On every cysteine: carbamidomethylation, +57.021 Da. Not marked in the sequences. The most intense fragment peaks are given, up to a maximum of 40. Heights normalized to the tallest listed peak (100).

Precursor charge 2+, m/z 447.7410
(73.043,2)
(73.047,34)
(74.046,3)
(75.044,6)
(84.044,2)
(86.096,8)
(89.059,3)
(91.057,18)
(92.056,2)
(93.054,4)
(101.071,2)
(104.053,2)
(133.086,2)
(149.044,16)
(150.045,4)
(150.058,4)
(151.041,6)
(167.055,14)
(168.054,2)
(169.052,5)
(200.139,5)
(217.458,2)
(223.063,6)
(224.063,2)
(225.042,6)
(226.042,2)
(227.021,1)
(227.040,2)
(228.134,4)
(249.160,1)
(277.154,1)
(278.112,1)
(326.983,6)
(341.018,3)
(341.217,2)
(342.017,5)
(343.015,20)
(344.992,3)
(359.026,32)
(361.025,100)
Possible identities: no peptide assigned
Precursor neutral mass: 893.467 Da

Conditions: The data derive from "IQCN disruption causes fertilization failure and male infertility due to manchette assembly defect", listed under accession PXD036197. Source organism: Mus musculus. Proteins were cut into peptides with trypsin. Instrument of acquisition: Q Exactive HF. Peaks come from MaxQuant's processed lists, in which most multiply charged fragments are given as 1+.